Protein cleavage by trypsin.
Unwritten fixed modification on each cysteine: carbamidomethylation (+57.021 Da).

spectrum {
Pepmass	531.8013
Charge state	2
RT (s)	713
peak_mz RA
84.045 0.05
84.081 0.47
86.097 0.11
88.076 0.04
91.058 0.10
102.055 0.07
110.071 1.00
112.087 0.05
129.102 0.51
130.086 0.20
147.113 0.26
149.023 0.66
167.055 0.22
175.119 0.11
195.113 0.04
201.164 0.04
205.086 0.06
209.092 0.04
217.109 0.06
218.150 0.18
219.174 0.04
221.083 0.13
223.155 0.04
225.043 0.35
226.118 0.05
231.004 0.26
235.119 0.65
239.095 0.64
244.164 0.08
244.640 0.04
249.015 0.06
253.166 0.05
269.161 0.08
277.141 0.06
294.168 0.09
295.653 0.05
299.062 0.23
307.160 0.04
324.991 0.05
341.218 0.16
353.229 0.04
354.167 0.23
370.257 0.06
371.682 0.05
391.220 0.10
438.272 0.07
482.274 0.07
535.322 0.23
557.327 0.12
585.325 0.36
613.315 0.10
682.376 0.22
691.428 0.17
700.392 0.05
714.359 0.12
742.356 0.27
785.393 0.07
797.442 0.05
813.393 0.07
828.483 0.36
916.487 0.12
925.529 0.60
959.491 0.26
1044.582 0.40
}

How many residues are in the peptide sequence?
Residue count: 9.

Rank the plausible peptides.
HPHRPPPPK
Certainty: 99%

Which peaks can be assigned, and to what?
84.081 is immonium K-NH3 | 110.071 is immonium H | 112.087 is immonium R-NH3 | 129.102 is y_1-H2O | 130.086 is y_1-NH3 | 147.113 is y_1 | 217.109 is b_2-H2O | 235.119 is b_2 | 244.164 is y_2 | 341.218 is y_3 | 354.167 is b_3-H2O | 391.220 is PHR internal | 438.272 is y_4 | 535.322 is y_5 | 585.325 is PHRPP internal | 682.376 is PHRPPP internal | 691.428 is y_6 | 828.483 is y_7 | 916.487 is b_8 | 925.529 is y_8